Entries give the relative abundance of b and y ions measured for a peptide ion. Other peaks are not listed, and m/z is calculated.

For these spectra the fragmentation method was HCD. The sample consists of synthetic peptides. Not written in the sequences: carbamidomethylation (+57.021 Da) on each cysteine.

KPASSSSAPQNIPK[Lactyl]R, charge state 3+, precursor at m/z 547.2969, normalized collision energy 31
175.119;860 "y(1)",
226.155;90 "b(2)",
236.648;122 "y(3)^2+",
293.190;34 "y(4)^2+",
375.235;161 "y(2)",
462.767;495 "y(7)^2+",
471.256;235 "b(5)",
472.288;999 "y(3)",
498.285;170 "y(8)^2+",
541.801;7 "y(9)^2+",
584.801;103 "b(12)^2+",
585.372;115 "y(4)",
633.328;45 "b(13)^2+",
645.320;158 "b(7)",
672.349;25 "y(12)^2+",
699.415;345 "y(5)",
716.357;438 "b(8)",
813.410;37 "b(9)",
827.473;63 "y(6)",
924.526;106 "y(7)",
941.469;5 "b(10)",
1055.512;141 "b(11)",
1168.596;12 "b(12)"

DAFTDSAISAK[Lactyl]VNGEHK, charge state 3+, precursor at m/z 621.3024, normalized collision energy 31
147.113;599 "y(1)",
187.071;673 "b(2)",
207.111;57 "y(3)^2+",
284.172;300 "y(2)",
292.643;18 "y(5)^2+",
334.140;326 "b(3)",
342.177;31 "y(6)^2+",
435.187;145 "b(4)",
442.235;98 "y(7)^2+",
470.236;217 "y(4)",
477.754;31 "y(8)^2+",
521.270;284 "y(9)^2+",
577.812;107 "y(10)^2+",
584.279;441 "y(5)",
590.280;41 "b(11)^2+",
613.330;292 "y(11)^2+",
637.246;9 "b(6)",
639.814;27 "b(12)^2+",
656.846;105 "y(12)^2+",
683.347;550 "y(6)",
708.284;44 "b(7)",
714.360;196 "y(13)^2+",
725.346;8 "b(14)^2+",
764.884;353 "y(14)^2+",
838.418;237 "y(15)^2+",
883.463;344 "y(7)",
954.500;300 "y(8)",
1041.532;999 "y(9)",
1154.616;216 "y(10)",
1225.654;65 "y(11)",
1312.686;89 "y(12)",
1427.713;13 "y(13)"

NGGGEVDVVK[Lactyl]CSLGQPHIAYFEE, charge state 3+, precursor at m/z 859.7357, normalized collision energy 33
148.060;730 "y(1)",
172.072;454 "b(2)",
229.093;983 "b(3)",
286.115;277 "b(4)",
415.157;583 "b(5)",
629.253;441 "b(7)",
728.321;999 "b(8)",
827.389;822 "b(9)",
1005.468;416 "y(8)",
1027.505;419 "b(10)",
1190.548;416 "y(10)"

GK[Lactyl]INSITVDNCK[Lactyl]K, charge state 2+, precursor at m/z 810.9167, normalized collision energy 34
147.113;75 "y(1)",
258.145;999 "b(2)",
347.229;133 "y(2)",
371.229;183 "b(3)",
443.256;16 "b(8)^2+",
485.272;31 "b(4)",
572.304;42 "b(5)",
1250.604;13 "y(10)"

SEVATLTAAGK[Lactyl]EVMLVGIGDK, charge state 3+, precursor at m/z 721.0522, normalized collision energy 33
147.113;391 "y(1)",
217.082;965 "b(2)",
262.140;128 "y(2)",
316.150;510 "b(3)",
319.161;628 "y(3)",
387.187;191 "b(4)",
432.245;160 "y(4)",
489.267;999 "y(5)",
588.335;681 "y(6)",
701.419;465 "y(7)",
832.460;830 "y(8)",
931.528;602 "y(9)",
1060.571;590 "y(10)",
1260.687;124 "y(11)",
1317.708;252 "y(12)",
1388.745;148 "y(13)"

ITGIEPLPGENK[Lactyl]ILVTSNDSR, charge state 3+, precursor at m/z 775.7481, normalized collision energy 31
175.119;427 "y(1)",
215.139;146 "b(2)",
246.114;6 "y(4)^2+",
262.151;499 "y(2)",
272.160;223 "b(3)",
377.178;19 "y(3)",
385.245;66 "b(4)",
389.688;13 "y(7)^2+",
491.221;59 "y(4)",
514.287;260 "b(5)",
611.340;145 "b(6)",
661.354;240 "b(12)^2+",
679.301;803 "y(6)",
717.896;32 "b(13)^2+",
724.424;322 "b(7)",
752.884;35 "y(13)^2+",
774.438;10 "b(14)^2+",
778.369;682 "y(7)",
801.410;321 "y(14)^2+",
878.498;7 "b(9)",
891.453;999 "y(8)",
906.479;8 "y(16)^2+",
1004.537;300 "y(9)",
1007.541;27 "b(10)",
1027.542;16 "y(18)^2+",
1121.584;7 "b(11)",
1204.653;25 "y(10)",
1318.696;13 "y(11)",
1321.700;90 "b(12)",
1434.784;12 "b(13)",
1504.760;66 "y(13)",
1601.813;6 "y(14)"

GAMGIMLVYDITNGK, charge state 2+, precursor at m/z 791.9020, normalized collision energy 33
129.066;126 "b(2)",
147.113;473 "y(1)",
204.134;430 "y(2)",
260.106;206 "b(3)",
317.128;999 "b(4)",
318.177;523 "y(3)",
419.225;883 "y(4)",
430.212;470 "b(5)",
532.309;474 "y(5)",
561.252;202 "b(6)",
647.336;500 "y(6)",
810.399;960 "y(7)",
909.468;763 "y(8)",
1022.552;879 "y(9)",
1153.592;796 "y(10)",
1323.698;188 "y(12)"

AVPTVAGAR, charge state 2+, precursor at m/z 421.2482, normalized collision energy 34
171.113;495 "b(2)",
175.119;522 "y(1)",
246.156;44 "y(2)",
303.178;108 "y(3)",
336.195;312 "y(7)^2+",
374.215;396 "y(4)",
473.283;624 "y(5)",
574.331;766 "y(6)",
671.383;999 "y(7)"

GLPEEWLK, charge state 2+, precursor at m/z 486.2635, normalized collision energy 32
147.113;217 "y(1)",
171.113;396 "b(2)",
260.197;36 "y(2)",
268.166;16 "b(3)",
288.163;4 "y(4)^2+",
397.208;80 "b(4)",
401.211;999 "y(6)^2+",
446.276;77 "y(3)",
526.251;8 "b(5)",
575.319;117 "y(4)",
704.361;163 "y(5)",
712.330;11 "b(6)",
801.414;408 "y(6)",
914.498;1 "y(7)"

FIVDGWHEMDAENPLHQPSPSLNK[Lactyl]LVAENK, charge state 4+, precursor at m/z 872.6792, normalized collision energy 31
147.113;125 "y(1)",
159.090;37 "imm. W",
261.156;999 "y(2)",
261.160;999 "b(2)",
280.656;10 "y(5)^2+",
337.198;14 "y(6)^2+",
360.228;35 "b(3)",
390.198;160 "y(3)",
437.256;77 "y(7)^2+",
461.235;684 "y(4)",
475.255;35 "b(4)",
490.272;7 "y(13)^3+",
492.732;13 "b(8)^2+",
494.277;49 "y(8)^2+",
532.277;14 "b(5)",
550.819;38 "y(9)^2+",
560.304;405 "y(5)",
615.766;8 "b(10)^2+",
631.286;18 "b(16)^3+",
642.862;144 "y(11)^2+",
673.388;419 "y(6)",
673.972;2 "b(17)^3+",
706.323;2 "b(18)^3+",
715.806;12 "b(12)^2+",
734.904;32 "y(13)^2+",
735.334;39 "b(19)^3+",
772.827;2 "b(13)^2+",
798.933;4 "y(14)^2+",
855.415;205 "b(7)",
867.463;31 "y(15)^2+",
924.120;31 "y(24)^3+",
939.110;109 "b(24)^3+",
946.425;80 "b(16)^2+",
972.531;13 "y(17)^2+",
984.457;31 "b(8)",
987.547;215 "y(8)",
1009.827;22 "b(26)^3+",
1010.455;141 "b(17)^2+",
1029.553;55 "y(18)^2+",
1043.496;100 "y(27)^3+",
1076.519;57 "y(28)^3+",
1076.520;57 "b(28)^3+",
1094.074;19 "y(19)^2+",
1100.631;46 "y(9)",
1102.497;118 "b(19)^2+",
1114.214;15 "y(29)^3+",
1114.535;26 "b(29)^3+",
1115.498;22 "b(9)",
1129.592;39 "y(20)^2+",
1187.106;35 "y(21)^2+",
1187.663;56 "y(10)",
1194.539;70 "b(21)^2+",
1230.525;72 "b(10)",
1251.081;24 "b(22)^2+",
1252.626;35 "y(22)^2+",
1284.716;79 "y(11)",
1301.562;34 "b(11)",
1308.103;174 "b(23)^2+",
1371.748;2 "y(12)",
1385.677;15 "y(24)^2+",
1408.161;7 "b(24)^2+",
1430.604;34 "b(12)",
1464.703;9 "b(25)^2+",
1468.801;96 "y(13)",
1544.647;47 "b(13)",
1754.784;39 "b(15)",
1891.843;2 "b(16)"

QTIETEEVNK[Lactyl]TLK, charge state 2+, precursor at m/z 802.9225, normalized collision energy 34
147.113;999 "y(1)",
230.114;157 "b(2)",
260.197;155 "y(2)",
361.245;88 "y(3)",
675.404;109 "y(5)",
903.515;149 "y(7)",
1032.557;127 "y(8)",
1133.605;222 "y(9)",
1262.647;123 "y(10)",
1375.731;117 "y(11)"

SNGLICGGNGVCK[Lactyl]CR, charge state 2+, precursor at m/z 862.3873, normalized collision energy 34
175.119;153 "y(1)",
202.082;264 "b(2)",
259.104;999 "b(3)",
372.188;416 "b(4)",
485.272;51 "b(5)",
965.429;359 "y(7)",
1079.472;133 "y(9)",
1636.735;41 "y(14)"